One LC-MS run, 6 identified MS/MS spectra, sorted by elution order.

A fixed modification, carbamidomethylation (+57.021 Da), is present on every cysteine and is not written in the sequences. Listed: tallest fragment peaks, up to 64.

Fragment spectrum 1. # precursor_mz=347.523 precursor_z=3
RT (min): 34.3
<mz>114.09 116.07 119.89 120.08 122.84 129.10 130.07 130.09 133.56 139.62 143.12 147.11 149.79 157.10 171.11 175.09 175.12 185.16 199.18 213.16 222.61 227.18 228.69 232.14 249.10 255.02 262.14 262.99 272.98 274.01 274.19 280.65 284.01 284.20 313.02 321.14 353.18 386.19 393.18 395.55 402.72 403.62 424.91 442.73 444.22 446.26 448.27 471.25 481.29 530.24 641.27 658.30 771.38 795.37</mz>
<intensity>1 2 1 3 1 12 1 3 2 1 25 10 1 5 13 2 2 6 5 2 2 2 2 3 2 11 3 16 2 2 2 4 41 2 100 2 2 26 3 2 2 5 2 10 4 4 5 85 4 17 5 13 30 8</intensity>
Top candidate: VGLLQHMDK - 0.99
Annotated peaks:
y8 2+ 471.25
y6 771.38
y6 2+ 386.19
int. GL-CO 143.12
y4 530.24
int. GL 171.11
y5 658.30
a2 129.10
y1 147.11
y7 2+ 442.73
int. LL-CO 199.18
y5-NH3 641.27
b2 157.10
y1-NH3 130.09
y2 262.14
y3 393.18
y5-NH3 2+ 321.14
int. LL 227.18
int. GLL 284.20

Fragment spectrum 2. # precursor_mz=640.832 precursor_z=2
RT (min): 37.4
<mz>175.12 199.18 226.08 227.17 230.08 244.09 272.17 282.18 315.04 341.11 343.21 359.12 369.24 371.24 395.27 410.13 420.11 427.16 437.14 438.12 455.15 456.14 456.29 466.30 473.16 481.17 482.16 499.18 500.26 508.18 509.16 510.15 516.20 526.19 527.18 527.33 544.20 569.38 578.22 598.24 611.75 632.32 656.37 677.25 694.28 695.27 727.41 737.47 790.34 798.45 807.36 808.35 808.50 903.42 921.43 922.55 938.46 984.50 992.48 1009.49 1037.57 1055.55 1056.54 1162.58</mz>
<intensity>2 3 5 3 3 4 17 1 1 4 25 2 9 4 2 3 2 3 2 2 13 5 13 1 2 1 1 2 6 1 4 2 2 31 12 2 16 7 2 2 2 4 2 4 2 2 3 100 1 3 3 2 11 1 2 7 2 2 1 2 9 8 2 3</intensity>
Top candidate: ENDNAPALLAPR - 0.99
Annotated peaks:
y7 737.47
b5-H2O 526.19
y3 343.21
y2 272.17
b5 544.20
y4 456.29
b4-H2O 455.15
y8 808.50
y10 1037.57
y7 2+ 369.24
y5 569.38
y9 922.55
b4-NH3 456.14
b2-H2O 226.08
b3-H2O 341.11
precursor-NH3 2+ 632.32
b2 244.09
int. LL 227.17
int. LL-CO 199.18
int. ND 230.08
b8-H2O 807.36
b9 938.46
b8-NH3 808.35
b9-NH3 921.43
b4 473.16
a5 516.20
b10 1009.49
b7-H2O 694.28
y1 175.12
b3 359.12
int. PALL 395.27
int. PAL 282.18
b10-NH3 992.48
int. PALLA 466.30

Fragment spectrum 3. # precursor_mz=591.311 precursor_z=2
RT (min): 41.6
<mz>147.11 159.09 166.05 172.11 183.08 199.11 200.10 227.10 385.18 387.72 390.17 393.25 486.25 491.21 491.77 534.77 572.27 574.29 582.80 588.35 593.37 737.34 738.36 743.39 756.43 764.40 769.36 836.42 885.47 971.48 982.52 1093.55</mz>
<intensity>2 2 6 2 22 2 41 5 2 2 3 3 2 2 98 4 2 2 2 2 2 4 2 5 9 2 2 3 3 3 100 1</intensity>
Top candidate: AQPQ[Deamidated]YTVFVK - 0.99
Annotated peaks:
y8 982.52
y8 2+ 491.77
b2 200.10
b2-NH3 183.08
y6 756.43
int. PQ[Deamidated] 227.10
y7 885.47
int. PQ[Deamidated]Y 390.17
y3 393.25
y1 147.11
a2 172.11
precursor-NH3 2+ 582.80
y5 593.37
int. PQ[Deamidated]-CO 199.11
int. PQ[Deamidated]YT 491.21
y9-NH3 1093.55

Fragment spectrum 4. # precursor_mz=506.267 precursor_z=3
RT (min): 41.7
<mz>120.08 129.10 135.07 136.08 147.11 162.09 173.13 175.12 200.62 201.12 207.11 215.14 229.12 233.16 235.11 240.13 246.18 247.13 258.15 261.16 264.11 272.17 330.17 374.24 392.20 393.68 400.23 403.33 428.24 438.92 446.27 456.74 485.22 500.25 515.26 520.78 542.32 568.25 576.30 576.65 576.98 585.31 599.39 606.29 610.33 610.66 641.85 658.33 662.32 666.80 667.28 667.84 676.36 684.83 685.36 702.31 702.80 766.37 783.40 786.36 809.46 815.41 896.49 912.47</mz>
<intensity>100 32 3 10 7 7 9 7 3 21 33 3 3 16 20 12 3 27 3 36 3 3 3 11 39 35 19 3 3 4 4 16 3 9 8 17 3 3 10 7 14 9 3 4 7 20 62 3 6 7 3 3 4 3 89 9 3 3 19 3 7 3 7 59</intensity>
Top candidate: FSLEKPPDDELVK - 0.99
Annotated peaks:
F immonium 120.08
y12 2+ 685.36
y11 2+ 641.85
y8 912.47
a2 207.11
y1-H2O 129.10
int. SL 201.12
b2 235.11
y9 2+ 520.78
y8 2+ 456.74
int. EK-H2O 240.13
y10-H2O 2+ 576.30
y10 2+ 585.31
int. SL-CO 173.13
y1 147.11
y12-H2O 2+ 676.36
y7 815.41
int. EK 258.15
y2 246.18
y11 3+ 428.24

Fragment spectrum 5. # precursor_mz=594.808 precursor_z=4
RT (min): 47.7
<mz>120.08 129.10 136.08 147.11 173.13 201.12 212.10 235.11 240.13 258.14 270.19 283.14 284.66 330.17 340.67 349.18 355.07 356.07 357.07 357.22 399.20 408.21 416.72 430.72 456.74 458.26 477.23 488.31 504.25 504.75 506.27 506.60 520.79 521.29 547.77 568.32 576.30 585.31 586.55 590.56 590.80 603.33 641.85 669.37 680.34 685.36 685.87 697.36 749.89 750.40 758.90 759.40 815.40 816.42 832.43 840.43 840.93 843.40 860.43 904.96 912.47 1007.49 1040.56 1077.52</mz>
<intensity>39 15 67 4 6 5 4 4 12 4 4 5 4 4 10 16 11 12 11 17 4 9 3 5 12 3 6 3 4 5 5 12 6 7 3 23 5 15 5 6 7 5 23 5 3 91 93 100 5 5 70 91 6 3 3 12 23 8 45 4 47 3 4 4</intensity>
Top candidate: RLSPNEYFSLEKPPDDELVK - 0.99
Annotated peaks:
b6 697.36
y12 2+ iso1 685.87
y12 2+ 685.36
y13 2+ iso1 759.40
y13 2+ 758.90
Y immonium 136.08
y8 912.47
b7 860.43
F immonium 120.08
y14 2+ iso1 840.93
b5 568.32
y11 2+ 641.85
b3 357.22
b6 2+ 349.18
y10 2+ 585.31
y1-H2O 129.10
y14 2+ 840.43
y8 2+ 456.74
int. EK-H2O 240.13
b6-NH3 2+ 340.67
y7 2+ 408.21
b7-NH3 843.40
y9 2+ iso1 521.29
y9 2+ 520.79
int. FSLE 477.23
int. LS-CO 173.13
y13-H2O 2+ 749.89
a6 669.37
y13 3+ 506.27
int. LS 201.12
y5 603.33
b7 2+ 430.72
y10-H2O 2+ 576.30
y9 1040.56
int. FS 235.11
int. EK 258.14
y1 147.11
int. PN 212.10
b2 270.19
b5 2+ 284.66
y7-H2O 2+ 399.20
b8 2+ 504.25
int. SLEK 458.26
b9 2+ 547.77
y4 488.31
b8 1007.49
a7 832.43
b6-NH3 680.34

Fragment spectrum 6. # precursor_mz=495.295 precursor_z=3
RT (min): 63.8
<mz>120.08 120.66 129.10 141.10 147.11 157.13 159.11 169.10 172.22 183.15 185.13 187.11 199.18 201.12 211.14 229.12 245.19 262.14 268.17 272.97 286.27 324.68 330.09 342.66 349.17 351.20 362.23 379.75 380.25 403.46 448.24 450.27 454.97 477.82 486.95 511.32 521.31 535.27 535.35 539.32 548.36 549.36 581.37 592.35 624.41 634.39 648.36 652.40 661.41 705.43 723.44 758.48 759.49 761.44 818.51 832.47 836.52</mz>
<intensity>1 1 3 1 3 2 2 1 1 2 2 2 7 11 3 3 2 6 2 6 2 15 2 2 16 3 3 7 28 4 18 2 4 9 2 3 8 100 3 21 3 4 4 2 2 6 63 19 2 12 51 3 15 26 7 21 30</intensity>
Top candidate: APLGTVIALISVSDK - 0.99
Annotated peaks:
y5 535.27
y6 648.36
b8 723.44
b9 836.52
y7 761.44
y8 832.47
b6 539.32
b7 652.40
y4 448.24
y3 349.17
y6 2+ 324.68
b8-H2O 705.43
int. TV 201.12
b6-H2O 521.31
b9-H2O 818.51
b7-H2O 634.39
y2 262.14
int. PLGTVI 581.37
int. PL 211.14
y1-H2O 129.10
y1 147.11
a6 511.32
int. SV-CO 159.11
int. PL-CO 183.15
int. IA-CO 157.13
int. IA 185.13
a7 624.41
int. PLG 268.17
int. SV 187.11
b2 169.10
a2 141.10

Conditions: Species sampled: Homo sapiens. Note that fragmentation was by HCD.